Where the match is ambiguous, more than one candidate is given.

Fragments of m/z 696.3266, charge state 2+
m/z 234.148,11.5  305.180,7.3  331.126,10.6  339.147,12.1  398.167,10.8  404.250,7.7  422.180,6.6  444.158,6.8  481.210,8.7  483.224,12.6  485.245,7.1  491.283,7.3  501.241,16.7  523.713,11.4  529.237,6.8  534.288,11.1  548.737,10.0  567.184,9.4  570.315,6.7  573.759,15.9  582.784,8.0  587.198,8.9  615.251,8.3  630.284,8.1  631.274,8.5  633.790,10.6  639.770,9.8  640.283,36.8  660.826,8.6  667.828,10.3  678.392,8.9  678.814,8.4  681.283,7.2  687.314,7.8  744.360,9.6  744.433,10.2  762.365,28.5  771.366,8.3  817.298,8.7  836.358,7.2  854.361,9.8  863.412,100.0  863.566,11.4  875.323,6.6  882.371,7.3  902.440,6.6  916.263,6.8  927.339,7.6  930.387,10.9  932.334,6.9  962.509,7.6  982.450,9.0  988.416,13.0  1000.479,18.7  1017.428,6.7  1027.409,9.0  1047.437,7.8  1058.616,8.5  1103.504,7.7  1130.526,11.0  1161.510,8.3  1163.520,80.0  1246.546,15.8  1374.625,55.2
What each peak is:
| m/z | ion |
|---|---|
| 234.148 | y2 |
| 331.126 | int(TDN) |
| 404.250 | y4 |
| 529.237 | b4 |
| 573.759 | y10-NH3 2+ |
| 630.284 | b5 |
| 631.274 | y11-NH3 2+ |
| 687.314 | prec-H2O 2+ |
| 744.360 | y7-H2O |
| 762.365 | y7 |
| 863.412 | y8 |
| 982.450 | y9-H2O |
| 988.416 | b8 |
| 1000.479 | y9 |
| 1027.409 | b9-H2O |
| 1163.520 | y10 |
Call: LDYHTDNEGLSK - 99%
PTMs: none
Precursor error: +1.6 ppm
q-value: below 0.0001
Precursor neutral mass: 1390.639 Da
Order not shown by the fragments: L1-D2, D6-E8, G9-L10, S11-K12

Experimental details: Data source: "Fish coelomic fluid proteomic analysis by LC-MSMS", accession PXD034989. Digestion was done with trypsin. Instrument = timsTOF Pro.